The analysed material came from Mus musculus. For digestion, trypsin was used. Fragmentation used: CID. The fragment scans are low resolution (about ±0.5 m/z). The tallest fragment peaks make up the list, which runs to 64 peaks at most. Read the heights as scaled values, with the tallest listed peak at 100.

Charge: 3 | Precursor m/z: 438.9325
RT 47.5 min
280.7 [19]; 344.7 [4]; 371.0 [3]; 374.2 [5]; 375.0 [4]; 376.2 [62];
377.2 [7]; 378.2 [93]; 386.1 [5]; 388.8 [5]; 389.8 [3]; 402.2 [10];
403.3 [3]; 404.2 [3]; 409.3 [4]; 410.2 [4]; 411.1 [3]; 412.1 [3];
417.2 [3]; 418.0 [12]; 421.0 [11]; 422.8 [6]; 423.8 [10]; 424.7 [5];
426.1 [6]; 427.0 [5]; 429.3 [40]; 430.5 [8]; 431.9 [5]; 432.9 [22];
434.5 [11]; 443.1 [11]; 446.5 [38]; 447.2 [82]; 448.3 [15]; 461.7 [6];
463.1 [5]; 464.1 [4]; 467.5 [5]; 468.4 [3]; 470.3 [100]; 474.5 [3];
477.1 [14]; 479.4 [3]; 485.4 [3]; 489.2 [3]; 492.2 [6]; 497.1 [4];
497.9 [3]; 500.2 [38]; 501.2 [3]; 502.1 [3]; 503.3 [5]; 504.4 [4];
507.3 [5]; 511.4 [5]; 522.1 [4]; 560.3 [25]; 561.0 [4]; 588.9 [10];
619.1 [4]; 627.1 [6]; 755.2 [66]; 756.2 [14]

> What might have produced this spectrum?
1. (+229.16)-AYYQLAK(+229.16): high

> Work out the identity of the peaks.
280.7 y3++ | 376.2 y1 | 377.2 y1 isotope | 378.2 b4++ | 432.9 precursor-H2O+++ | 434.5 b5++ | 447.2 y2 | 448.3 y2 isotope | 470.3 b6++ | 560.3 y3 | 755.2 b4 | 756.2 b4 isotope

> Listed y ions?
y1, y2 and y3.

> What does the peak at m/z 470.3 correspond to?
Assignment for m/z 470.3: b6++, i.e. the first 6 residues (AYYQLA), charge 2+.